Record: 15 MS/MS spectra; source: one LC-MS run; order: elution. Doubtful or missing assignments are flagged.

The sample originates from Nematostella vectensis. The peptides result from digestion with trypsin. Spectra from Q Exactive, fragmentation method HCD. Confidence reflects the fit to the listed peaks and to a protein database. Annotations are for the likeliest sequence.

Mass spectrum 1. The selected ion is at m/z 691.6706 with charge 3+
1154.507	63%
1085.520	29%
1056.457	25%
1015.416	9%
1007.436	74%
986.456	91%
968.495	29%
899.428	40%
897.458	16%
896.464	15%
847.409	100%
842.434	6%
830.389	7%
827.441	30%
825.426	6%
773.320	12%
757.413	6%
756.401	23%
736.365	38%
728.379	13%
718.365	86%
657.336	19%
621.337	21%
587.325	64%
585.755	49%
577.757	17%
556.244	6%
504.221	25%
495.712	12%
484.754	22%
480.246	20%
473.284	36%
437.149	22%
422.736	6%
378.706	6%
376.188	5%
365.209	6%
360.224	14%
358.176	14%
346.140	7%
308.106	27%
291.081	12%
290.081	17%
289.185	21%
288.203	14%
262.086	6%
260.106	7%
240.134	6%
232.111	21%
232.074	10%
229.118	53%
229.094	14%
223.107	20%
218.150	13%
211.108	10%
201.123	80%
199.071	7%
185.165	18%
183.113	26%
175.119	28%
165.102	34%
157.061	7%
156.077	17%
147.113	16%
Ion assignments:
* 147.113 = y1
* 218.150 = y2
* 289.185 = y3
* 360.224 = y4
* 621.337 = y6
* 736.365 = y7
* 899.428 = y8
* 986.456 = y9
* 1085.520 = y10
* 657.336 = b5
* 756.401 = b6
* 378.706 = b6(2+)
* 827.441 = b7
* 201.123 = y2-NH3
Possible peptides: {"KHDIYVAC[Carbamidomethyl]VSYDNFAAAK isolated at M+1": "almost certain"}
Theoretical neutral mass: 2070.9833 Da | Protein match: Rab GDP dissociation inhibitor (NEMVEDRAFT_v1g163393, A7RW44)

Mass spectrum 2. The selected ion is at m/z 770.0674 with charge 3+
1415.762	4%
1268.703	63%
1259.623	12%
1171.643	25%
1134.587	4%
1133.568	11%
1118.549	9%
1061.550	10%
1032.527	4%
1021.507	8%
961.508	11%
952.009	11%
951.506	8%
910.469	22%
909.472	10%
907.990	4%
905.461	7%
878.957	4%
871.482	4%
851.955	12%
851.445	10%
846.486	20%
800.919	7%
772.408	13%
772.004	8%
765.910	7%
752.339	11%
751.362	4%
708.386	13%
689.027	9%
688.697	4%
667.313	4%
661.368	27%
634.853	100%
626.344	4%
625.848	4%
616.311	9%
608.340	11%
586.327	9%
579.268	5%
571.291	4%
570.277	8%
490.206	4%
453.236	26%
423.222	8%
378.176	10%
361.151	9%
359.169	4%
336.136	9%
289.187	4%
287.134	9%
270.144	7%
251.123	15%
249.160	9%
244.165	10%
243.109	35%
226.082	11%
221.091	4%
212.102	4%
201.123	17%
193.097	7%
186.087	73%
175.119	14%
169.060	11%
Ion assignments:
* 289.187 = y3
* 661.368 = y6
* 846.486 = y8
* 961.508 = y9
* 1171.643 = y11
* 586.327 = y11(2+)
* 1268.703 = y12
* 634.853 = y12(2+)
* 1415.762 = y13
* 708.386 = y13(2+)
* 800.919 = y15(2+)
* 851.445 = y16(2+)
* 907.990 = y17(2+)
* 951.506 = y18(2+)
* 689.027 = y19(3+)
* 1061.550 = y20(2+)
* 186.087 = b2
* 243.109 = b3
* 201.123 = y2-NH3
* 625.848 = y12-H2O(2+)
* 626.344 = y12-NH3(2+)
* 169.060 = b2-NH3
* 226.082 = b3-NH3
* 193.097 = internal GY-CO
* 221.091 = internal GY
* 287.134 = internal TAN
* 359.169 = internal NFP
* 423.222 = internal PPID
* 608.340 = internal PPIDGK
* 851.955 = y16(2+) M+1
* 952.009 = y18(2+) M+1
Possible peptides: {"NAGYSLTANFPPIDGKPFQAAK isolated at M+1": "almost certain"}
Theoretical neutral mass: 2306.1695 Da

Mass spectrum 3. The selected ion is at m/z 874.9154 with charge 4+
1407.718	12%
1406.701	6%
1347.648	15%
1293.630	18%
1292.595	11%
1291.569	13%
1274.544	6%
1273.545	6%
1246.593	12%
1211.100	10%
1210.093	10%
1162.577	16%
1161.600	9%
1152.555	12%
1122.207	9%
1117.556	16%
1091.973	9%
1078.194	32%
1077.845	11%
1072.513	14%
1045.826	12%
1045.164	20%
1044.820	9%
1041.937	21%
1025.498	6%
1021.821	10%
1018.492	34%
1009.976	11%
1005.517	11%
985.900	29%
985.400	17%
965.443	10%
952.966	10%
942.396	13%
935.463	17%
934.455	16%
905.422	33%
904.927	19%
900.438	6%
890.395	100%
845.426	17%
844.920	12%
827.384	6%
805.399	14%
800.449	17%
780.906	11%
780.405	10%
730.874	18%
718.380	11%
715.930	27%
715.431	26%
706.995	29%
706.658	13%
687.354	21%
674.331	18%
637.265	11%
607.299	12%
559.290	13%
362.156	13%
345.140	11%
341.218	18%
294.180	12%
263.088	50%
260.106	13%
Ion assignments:
* 637.265 = y5
* 890.395 = y8
* 1018.492 = y9
* 1117.556 = y10
* 559.290 = y10(2+)
* 1246.593 = y11
* 1347.648 = y12
* 674.331 = y12(2+)
* 730.874 = y13(2+)
* 780.405 = y14(2+)
* 844.920 = y15(2+)
* 1009.976 = y18(2+)
* 1152.555 = y21(2+)
* 1044.820 = y28(3+)
* 1077.845 = y29(3+)
* 263.088 = b2
* 362.156 = b3
* 1291.569 = b11
* 900.438 = y16-NH3(2+)
* 1273.545 = b11-H2O
* 1293.630 = b23-H2O(2+)
* 345.140 = internal SQE
* 780.906 = y14(2+) M+1
* 845.426 = y15(2+) M+1
* 1274.544 = b11-H2O M+1
Possible peptides: {"MMVALDDHYNTLADSQEVLTEVKPGVC[Carbamidomethyl]C[Carbamidomethyl]AAR isolated at M+3": "highly likely"}
Theoretical neutral mass: 3492.6146 Da | Protein match: Tudor domain-containing protein (NEMVEDRAFT_v1g245679, A7SJJ0)

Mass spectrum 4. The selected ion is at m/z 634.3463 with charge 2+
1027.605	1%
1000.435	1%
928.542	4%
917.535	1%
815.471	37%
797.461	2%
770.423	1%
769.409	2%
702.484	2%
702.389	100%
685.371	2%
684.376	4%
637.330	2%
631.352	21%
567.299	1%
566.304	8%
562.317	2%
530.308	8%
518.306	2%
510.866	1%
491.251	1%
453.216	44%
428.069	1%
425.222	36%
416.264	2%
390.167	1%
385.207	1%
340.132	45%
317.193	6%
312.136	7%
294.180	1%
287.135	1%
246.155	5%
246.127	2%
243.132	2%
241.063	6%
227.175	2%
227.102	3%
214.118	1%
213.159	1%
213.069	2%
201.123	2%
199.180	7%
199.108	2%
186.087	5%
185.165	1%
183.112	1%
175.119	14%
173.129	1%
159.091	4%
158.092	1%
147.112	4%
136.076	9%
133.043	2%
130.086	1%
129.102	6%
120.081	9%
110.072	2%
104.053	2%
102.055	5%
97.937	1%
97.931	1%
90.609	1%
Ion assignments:
* 175.119 = y1
* 246.155 = y2
* 317.193 = y3
* 416.264 = y4
* 530.308 = y5
* 631.352 = y6
* 702.389 = y7
* 815.471 = y8
* 241.063 = b2
* 340.132 = b3
* 453.216 = b4
* 566.304 = b5
* 637.330 = b6
* 158.092 = y1-NH3
* 684.376 = y7-H2O
* 685.371 = y7-NH3
* 797.461 = y8-H2O
* 213.069 = a2
* 312.136 = a3
* 425.222 = a4
* 185.165 = internal VL-CO
* 199.180 = internal LI-CO
* 213.159 = internal VL
* 214.118 = internal NV
* 227.175 = internal LI
* 287.135 = internal ATN
Possible peptides: {"C[Pyro-carbamidomethyl]PVLIATNVAAR": "more likely than not"}

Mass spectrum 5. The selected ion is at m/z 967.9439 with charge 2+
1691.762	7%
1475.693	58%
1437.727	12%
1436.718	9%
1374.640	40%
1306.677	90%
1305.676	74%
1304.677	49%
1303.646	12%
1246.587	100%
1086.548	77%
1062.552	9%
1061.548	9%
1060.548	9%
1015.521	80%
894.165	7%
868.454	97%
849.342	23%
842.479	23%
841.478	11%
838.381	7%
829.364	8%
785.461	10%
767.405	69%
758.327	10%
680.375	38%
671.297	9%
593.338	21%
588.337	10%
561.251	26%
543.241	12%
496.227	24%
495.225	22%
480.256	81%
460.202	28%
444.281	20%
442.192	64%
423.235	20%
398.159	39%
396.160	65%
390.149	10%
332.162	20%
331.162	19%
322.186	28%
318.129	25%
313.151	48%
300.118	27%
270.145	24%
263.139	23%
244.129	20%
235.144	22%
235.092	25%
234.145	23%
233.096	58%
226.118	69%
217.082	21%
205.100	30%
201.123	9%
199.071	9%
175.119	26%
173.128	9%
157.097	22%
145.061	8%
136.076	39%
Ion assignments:
* 175.119 = y1
* 322.186 = y2
* 423.235 = y3
* 480.256 = y4
* 593.338 = y5
* 680.375 = y6
* 767.405 = y7
* 868.454 = y8
* 1015.521 = y9
* 1086.548 = y10
* 1246.587 = y11
* 1374.640 = y12
* 1475.693 = y13
* 1691.762 = y15
* 145.061 = b1
* 244.129 = b2
* 331.162 = b3
* 460.202 = b4
* 561.251 = b5
* 849.342 = b7
* 226.118 = b2-H2O
* 313.151 = b3-H2O
* 442.192 = b4-H2O
* 543.241 = b5-H2O
* 671.297 = b6-H2O
* 173.128 = internal SL-CO
* 199.071 = internal SE-H2O
* 201.123 = internal SL
* 217.082 = internal SE
* 300.118 = internal SET-H2O
* 318.129 = internal SET
Possible peptides: {"[Carbamyl]-TVSETQC[Carbamidomethyl]AFTSSLGTFR": "highly likely"}
Theoretical neutral mass: 1933.8840 Da

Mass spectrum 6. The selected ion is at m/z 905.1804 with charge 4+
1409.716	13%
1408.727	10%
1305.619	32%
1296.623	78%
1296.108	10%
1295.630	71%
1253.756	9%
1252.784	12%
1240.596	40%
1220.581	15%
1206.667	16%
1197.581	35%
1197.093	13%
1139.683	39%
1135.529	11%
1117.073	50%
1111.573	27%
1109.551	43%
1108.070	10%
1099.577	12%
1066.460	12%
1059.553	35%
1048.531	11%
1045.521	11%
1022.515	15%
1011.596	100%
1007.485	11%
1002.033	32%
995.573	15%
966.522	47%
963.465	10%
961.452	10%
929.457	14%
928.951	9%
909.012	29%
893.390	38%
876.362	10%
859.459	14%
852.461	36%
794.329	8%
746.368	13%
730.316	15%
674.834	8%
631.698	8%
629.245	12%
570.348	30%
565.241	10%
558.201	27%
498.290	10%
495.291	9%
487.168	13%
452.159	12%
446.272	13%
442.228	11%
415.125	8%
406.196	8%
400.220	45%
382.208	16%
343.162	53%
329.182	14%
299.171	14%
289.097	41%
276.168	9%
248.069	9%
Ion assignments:
* 276.168 = y2
* 446.272 = y4
* 1011.596 = y9
* 1139.683 = y10
* 570.348 = y10(2+)
* 1252.784 = y11
* 852.461 = y14(2+)
* 909.012 = y15(2+)
* 966.522 = y16(2+)
* 1002.033 = y17(2+)
* 1059.553 = y18(2+)
* 1117.073 = y19(2+)
* 1197.093 = y20(2+)
* 1240.596 = y21(2+)
* 343.162 = b3
* 442.228 = b4
* 730.316 = b6
* 893.390 = b7
* 1135.529 = b9
* 1108.070 = y19-H2O(2+)
* 1296.108 = y22-H2O(2+)
* 1296.623 = y22-NH3(2+)
* 876.362 = b7-NH3
* 248.069 = internal SC[Carbamidomethyl]
* 289.097 = internal C[Carbamidomethyl]Q
* 299.171 = internal NIA
* 406.196 = internal YLE
* 452.159 = internal C[Carbamidomethyl]QY
* 565.241 = internal C[Carbamidomethyl]QYL
Possible peptides: {"VNEVC[Carbamidomethyl]QYLESC[Carbamidomethyl]DDADLC[Carbamidomethyl]QYIKPIQNIAVTR isolated at M+3": "almost certain"}
Theoretical neutral mass: 3613.6851 Da | Protein match: Eukaryotic translation initiation factor 3 subunit A (v1g190699, A7SK48)

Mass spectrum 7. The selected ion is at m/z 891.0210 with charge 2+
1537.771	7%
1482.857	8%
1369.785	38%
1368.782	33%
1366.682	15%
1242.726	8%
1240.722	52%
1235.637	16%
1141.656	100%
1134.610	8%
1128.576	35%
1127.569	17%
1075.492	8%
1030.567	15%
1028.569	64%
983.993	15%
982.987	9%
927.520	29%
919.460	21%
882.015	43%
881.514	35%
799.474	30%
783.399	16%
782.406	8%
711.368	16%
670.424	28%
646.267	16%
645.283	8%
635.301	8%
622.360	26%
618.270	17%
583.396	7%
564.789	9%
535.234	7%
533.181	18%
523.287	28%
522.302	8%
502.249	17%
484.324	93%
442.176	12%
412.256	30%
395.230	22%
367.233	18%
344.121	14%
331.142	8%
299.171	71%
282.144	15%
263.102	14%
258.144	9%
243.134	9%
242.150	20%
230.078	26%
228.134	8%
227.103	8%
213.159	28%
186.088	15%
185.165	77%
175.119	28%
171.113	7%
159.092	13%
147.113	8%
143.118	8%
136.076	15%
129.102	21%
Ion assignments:
* 175.119 = y1
* 484.324 = y4
* 583.396 = y5
* 670.424 = y6
* 799.474 = y7
* 927.520 = y8
* 1028.569 = y9
* 1141.656 = y10
* 1240.722 = y11
* 1368.782 = y12
* 186.088 = b2
* 299.171 = b3
* 412.256 = b4
* 282.144 = b3-NH3
* 395.230 = b4-NH3
* 522.302 = b5-H2O
* 523.287 = b5-NH3
* 622.360 = b6-NH3
* 881.514 = prec-H2O(2+)
* 882.015 = prec-NH3(2+)
* 143.118 = internal GL-CO
* 171.113 = internal GL
* 185.165 = internal VL-CO
* 213.159 = internal VL
* 228.134 = internal QV
* 242.150 = internal LQ
* 1369.785 = y12 M+1
Possible peptides: {"QGLLQVLTQESVPLVR isolated at M+1": "almost certain"}
Theoretical neutral mass: 1779.0254 Da | Protein match: Importin N-terminal domain-containing protein (NEMVEDRAFT_v1g248390, A7T0R7)

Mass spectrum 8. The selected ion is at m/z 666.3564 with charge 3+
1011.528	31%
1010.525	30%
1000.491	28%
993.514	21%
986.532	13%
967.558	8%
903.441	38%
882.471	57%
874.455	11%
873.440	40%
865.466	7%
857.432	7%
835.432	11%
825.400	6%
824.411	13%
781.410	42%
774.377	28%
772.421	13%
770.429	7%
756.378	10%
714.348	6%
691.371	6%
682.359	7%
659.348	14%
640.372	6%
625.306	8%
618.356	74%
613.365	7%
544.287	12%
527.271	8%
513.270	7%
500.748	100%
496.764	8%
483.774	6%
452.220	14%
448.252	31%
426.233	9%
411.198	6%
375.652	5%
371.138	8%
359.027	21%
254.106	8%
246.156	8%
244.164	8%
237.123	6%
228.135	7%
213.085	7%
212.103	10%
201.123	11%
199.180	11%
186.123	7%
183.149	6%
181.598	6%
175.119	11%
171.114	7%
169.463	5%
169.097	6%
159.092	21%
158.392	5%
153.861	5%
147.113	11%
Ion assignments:
* 175.119 = y1
* 246.156 = y2
* 448.252 = y4
* 618.356 = y6
* 781.410 = y7
* 882.471 = y8
* 1010.525 = y9
* 513.270 = b6
* 774.377 = b8
* 873.440 = b9
* 986.532 = b10
* 993.514 = y9-NH3
* 496.764 = y9-H2O(2+)
* 756.378 = b8-H2O
* 171.114 = a2
* 228.135 = a3
* 1011.528 = y9 M+1
Possible peptides: {"TPGSGLFNVLQTYGLTTAR isolated at M+1": "almost certain"}
Theoretical neutral mass: 1995.0425 Da | Protein match: protein acetyllysine N-acetyltransferase (NEMVEDRAFT_v1g83259, A7RIU3)

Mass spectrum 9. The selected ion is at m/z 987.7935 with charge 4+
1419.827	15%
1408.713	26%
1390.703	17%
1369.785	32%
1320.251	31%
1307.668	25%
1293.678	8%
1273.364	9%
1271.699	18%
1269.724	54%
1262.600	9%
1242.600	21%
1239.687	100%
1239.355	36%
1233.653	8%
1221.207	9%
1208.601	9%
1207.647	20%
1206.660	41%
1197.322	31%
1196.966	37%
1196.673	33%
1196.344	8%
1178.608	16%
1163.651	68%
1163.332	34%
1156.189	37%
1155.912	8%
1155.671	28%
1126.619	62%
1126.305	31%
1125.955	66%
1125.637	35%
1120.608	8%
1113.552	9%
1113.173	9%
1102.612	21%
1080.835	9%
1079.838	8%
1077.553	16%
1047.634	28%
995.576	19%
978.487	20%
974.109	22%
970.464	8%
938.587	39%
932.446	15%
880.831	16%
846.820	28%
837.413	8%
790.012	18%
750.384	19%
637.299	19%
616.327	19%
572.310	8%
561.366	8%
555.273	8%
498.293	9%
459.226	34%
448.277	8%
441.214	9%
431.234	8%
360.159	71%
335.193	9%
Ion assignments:
* 335.193 = y3
* 448.277 = y4
* 561.366 = y5
* 938.587 = y17(2+)
* 974.109 = y18(2+)
* 1047.634 = y19(2+)
* 1155.671 = y21(2+)
* 1221.207 = y22(2+)
* 1269.724 = y23(2+)
* 846.820 = y23(3+)
* 1320.251 = y24(2+)
* 1369.785 = y25(2+)
* 1125.637 = y31(3+)
* 1163.332 = y32(3+)
* 1196.344 = y33(3+)
* 1239.355 = y34(3+)
* 360.159 = b3
* 459.226 = b4
* 572.310 = b5
* 555.273 = b10(2+)
* 1208.601 = b11
* 1307.668 = b12
* 1408.713 = b13
* 1233.653 = b34(3+)
* 441.214 = b4-H2O
* 1390.703 = b13-H2O
* 431.234 = a4
* 1196.673 = y33(3+) M+1
* 1239.687 = y34(3+) M+1
Possible peptides: {"MVEVLAEEAHVVTPMSEFAGQIHAIVKQKLVLLSTK isolated at M+2": "highly likely"}
Theoretical neutral mass: 3945.1472 Da | Protein match: Vitellogenin (NEMVEDRAFT_v1g205229, A7S177)

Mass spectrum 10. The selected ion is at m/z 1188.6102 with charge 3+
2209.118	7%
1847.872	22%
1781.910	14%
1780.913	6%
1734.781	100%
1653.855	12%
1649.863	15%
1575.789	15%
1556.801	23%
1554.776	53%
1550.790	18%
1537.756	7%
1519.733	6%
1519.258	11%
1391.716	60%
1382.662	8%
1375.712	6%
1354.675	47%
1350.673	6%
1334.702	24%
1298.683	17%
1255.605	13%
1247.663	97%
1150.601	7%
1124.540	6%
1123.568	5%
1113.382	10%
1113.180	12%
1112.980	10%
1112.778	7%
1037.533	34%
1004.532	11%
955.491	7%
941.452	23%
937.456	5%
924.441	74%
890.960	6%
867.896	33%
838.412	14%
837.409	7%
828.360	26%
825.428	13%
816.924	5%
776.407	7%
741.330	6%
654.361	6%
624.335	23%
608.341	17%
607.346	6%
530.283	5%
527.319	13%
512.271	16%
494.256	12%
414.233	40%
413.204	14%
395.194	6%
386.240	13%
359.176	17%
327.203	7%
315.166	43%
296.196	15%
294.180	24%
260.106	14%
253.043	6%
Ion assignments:
* 294.180 = y2
* 608.341 = y5
* 837.409 = y7
* 924.441 = y8
* 1037.533 = y9
* 1150.601 = y10
* 1247.663 = y11
* 624.335 = y11(2+)
* 1334.702 = y12
* 1391.716 = y13
* 1554.776 = y14
* 1653.855 = y15
* 1781.910 = y16
* 315.166 = b3
* 414.233 = b4
* 527.319 = b5
* 1255.605 = b11
* 1354.675 = b12
* 1550.790 = b14
* 1649.863 = b15
* 825.428 = b15(2+)
* 1780.913 = b16
* 890.960 = b16(2+)
* 1004.532 = b18(2+)
* 1537.756 = y14-NH3
* 816.924 = b15-NH3(2+)
* 386.240 = a4
* 260.106 = internal MQ
* 296.196 = internal VPV
* 327.203 = internal LNV
* 359.176 = internal VMQ
* 654.361 = internal PVVMQV
* 838.412 = y7 M+1
Possible peptides: {"SLNVLSNNEFHVPVVMQVYGSPLISNDNTVFK isolated at M+2": "almost certain"}
Theoretical neutral mass: 3560.7974 Da | Protein match: Dolichyl-diphosphooligosaccharide--protein glycosyltransferase subunit 2 (NEMVEDRAFT_v1g245416, A7SI16)

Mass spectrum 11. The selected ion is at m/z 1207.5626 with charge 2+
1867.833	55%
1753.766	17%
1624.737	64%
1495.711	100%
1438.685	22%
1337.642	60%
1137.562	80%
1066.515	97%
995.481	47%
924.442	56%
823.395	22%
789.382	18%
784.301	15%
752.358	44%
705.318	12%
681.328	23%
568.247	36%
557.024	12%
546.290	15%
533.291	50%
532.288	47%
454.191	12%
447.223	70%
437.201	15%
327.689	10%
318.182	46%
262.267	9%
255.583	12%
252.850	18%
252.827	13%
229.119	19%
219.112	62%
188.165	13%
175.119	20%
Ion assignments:
* 175.119 = y1
* 437.201 = y3
* 568.247 = y4
* 681.328 = y5
* 752.358 = y6
* 823.395 = y7
* 924.442 = y8
* 995.481 = y9
* 1066.515 = y10
* 1137.562 = y11
* 1337.642 = y13
* 1438.685 = y14
* 1495.711 = y15
* 1624.737 = y16
* 1753.766 = y17
* 1867.833 = y18
* 219.112 = b2
* 318.182 = b3
* 447.223 = b4
* 546.290 = b5
* 789.382 = b7
* 229.119 = internal VE
Possible peptides: {"AFVEVNEEGTEAAAATAAIMMMR isolated at M+1": "almost certain"}
Theoretical neutral mass: 2412.1124 Da | Protein match: Serpin domain-containing protein (NEMVEDRAFT_v1g122048, A7SKW7)

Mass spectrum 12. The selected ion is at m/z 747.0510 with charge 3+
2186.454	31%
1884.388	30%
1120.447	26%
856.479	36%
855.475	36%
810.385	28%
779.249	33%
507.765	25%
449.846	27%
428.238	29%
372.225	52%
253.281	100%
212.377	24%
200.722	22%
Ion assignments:
* 372.225 = y4
* 855.475 = y8
* 428.238 = y8(2+)
* 856.479 = y8 M+1
Possible peptides: {"VVLMEDFMSFIAPTVWPAGK isolated at M+1": "about even"}

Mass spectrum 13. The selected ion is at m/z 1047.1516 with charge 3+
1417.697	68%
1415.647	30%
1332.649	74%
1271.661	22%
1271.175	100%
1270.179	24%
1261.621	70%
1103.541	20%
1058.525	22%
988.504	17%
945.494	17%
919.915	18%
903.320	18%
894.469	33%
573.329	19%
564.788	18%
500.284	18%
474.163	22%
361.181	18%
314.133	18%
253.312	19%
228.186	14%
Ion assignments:
* 945.494 = y8
* 1415.647 = y11
* 1332.649 = y23(2+)
* 314.133 = b3
* 474.163 = b4
Possible peptides: {"TPDC[Carbamidomethyl]PYSLFEGLAGTIC[Carbamidomethyl]FYADLMRPDK isolated at M+2": "about even"}

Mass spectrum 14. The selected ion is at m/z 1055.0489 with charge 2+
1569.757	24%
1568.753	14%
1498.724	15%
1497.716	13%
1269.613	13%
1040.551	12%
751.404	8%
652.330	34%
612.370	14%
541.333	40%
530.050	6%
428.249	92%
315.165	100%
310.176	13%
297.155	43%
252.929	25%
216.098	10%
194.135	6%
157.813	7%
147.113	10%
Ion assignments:
* 147.113 = y1
* 310.176 = y2
* 652.330 = y5
* 751.404 = y6
* 1040.551 = y9
* 1269.613 = y11
* 1497.716 = y13
* 1568.753 = y14
* 216.098 = b2
* 315.165 = b3
* 428.249 = b4
* 541.333 = b5
* 612.370 = b6
* 297.155 = b3-H2O
* 1498.724 = y13 M+1
* 1569.757 = y14 M+1
Possible peptides: {"[Carbamyl]-ATVLLADINDFAAVNEVYK": "highly likely"}
Theoretical neutral mass: 2108.0790 Da | Protein match: 2-iminobutanoate/2-iminopropanoate deaminase (NEMVEDRAFT_v1g242360, A7S2C7)

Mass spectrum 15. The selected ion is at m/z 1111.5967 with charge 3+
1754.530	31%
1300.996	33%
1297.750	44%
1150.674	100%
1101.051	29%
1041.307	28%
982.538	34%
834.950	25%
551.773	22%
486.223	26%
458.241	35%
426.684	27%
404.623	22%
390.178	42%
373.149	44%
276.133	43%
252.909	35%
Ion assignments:
* 1150.674 = y9
* 1297.750 = y10
* 276.133 = b2
* 390.178 = b3
* 373.149 = b3-NH3
Possible peptides: {"QFNIYSAEVPVATC[Carbamidomethyl]ILNIFPWLIHFPLK isolated at M+2": "about even"}